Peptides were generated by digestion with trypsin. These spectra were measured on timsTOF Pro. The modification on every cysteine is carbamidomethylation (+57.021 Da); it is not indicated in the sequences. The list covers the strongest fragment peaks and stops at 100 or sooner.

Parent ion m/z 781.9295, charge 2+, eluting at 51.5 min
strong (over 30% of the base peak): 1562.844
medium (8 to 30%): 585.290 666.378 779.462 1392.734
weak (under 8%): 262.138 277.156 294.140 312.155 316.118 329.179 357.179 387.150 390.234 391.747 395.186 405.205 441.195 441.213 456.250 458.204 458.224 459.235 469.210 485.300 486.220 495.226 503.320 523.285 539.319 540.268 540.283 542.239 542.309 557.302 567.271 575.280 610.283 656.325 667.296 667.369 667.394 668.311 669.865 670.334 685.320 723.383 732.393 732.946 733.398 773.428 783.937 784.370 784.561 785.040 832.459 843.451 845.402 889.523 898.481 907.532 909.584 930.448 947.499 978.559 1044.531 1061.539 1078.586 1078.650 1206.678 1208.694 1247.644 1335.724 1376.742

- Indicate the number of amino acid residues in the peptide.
  It has 14 residues.

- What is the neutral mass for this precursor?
  The m/z less the proton mass (1.00728), all multiplied by 2, is 1561.844 Da.

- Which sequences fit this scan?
  VAGEEVAQLYLKDK, secure

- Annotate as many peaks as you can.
  262.14 is y2 | 357.18 is b4 | 387.15 is int. AGEE | 390.23 is y3 | 458.22 is a5 | 485.30 is y4-H2O | 486.22 is b5 | 503.32 is y4 | 539.32 is y9 2+ | 567.27 is b6-H2O | 585.29 is b6 | 656.33 is b7 | 666.38 is y5 | 723.38 is y13-H2O 2+ | 732.39 is y13 2+ | 779.46 is y6 | 784.37 is b8 | 889.52 is y7-H2O | 907.53 is y7 | 978.56 is y8 | 1206.68 is y10 | 1335.72 is y11 | 1392.73 is y12 | 1562.84 is precursor

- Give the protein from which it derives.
  Periplasmic beta-glucosidase (SAMN05444388_101366, A0A1M5GDM2), residues 656 to 669.

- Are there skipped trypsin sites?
  1 (after K12).

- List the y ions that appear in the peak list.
  y2, y3, y4, y5, y6, y7, y8, y9, y10, y11, y12 and y13.

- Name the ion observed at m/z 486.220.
  The ion b5 accounts for m/z 486.220: the first 5 residues (VAGEE), charge 1+.